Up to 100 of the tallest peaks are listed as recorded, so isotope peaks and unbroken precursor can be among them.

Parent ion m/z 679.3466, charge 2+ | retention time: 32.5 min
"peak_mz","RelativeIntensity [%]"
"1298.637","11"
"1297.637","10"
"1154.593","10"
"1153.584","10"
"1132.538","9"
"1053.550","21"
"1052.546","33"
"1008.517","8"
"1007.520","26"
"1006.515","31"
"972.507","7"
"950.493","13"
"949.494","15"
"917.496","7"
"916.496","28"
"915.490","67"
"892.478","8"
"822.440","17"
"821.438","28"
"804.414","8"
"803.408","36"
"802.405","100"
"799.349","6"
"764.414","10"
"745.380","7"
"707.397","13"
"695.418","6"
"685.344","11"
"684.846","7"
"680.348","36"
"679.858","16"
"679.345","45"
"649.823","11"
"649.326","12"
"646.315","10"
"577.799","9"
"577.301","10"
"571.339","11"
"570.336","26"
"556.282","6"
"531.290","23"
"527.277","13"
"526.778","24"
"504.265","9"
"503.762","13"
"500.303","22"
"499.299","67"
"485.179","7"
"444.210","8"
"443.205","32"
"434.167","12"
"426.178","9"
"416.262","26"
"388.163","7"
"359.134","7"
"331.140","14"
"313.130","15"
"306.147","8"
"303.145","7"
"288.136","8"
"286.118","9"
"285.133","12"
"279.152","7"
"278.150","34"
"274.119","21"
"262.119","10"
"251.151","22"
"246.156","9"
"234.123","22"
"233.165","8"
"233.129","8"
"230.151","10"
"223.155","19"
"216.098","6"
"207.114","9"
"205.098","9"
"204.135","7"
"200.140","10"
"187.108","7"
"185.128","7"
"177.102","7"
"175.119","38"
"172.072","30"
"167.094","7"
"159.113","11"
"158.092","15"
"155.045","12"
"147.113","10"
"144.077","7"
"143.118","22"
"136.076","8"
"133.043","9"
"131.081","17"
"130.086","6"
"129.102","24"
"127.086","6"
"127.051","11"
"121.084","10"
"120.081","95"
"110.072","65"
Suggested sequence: [Carbamidomethyl]-TFHLGVDDIQR 90%
Molecular formula: C59H92N18O19 | Error: +0.0 ppm | Backbone bonds with an ion: 8 of 10 | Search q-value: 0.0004 | Species: Equus caballus | Observed mass: 1356.679 Da
Explained peaks: H immonium (110.072), F immonium (120.081), F immonium+i (121.084), a1 (131.081), y1-NH3 (158.092), y1 (175.119), internal-HL-CO (223.155), internal-HL (251.151), a2 (278.150), a2+i (279.152), internal-FH (285.133), b2-H2O (288.136), b2 (306.147), y3 (416.262), b3 (443.205), b3+i (444.210), y9(2+) (526.778), y9(2+)+i (527.277), y4 (531.290), b4 (556.282), y5 (646.315), prec(2+) (679.345), y6 (745.380), y7 (802.405), y7+i (803.408), y7+2i (804.414), y8 (915.490), y8+i (916.496), y8+2i (917.496), y9 (1052.546), y9+i (1053.550)

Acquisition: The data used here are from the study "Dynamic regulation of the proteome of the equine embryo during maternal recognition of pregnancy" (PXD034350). The sample derives from Equus caballus. Sample details: material: embryo (conceptus). Proteolysis: trypsin. The instrument was Q Exactive HF, and the fragmentation method was HCD.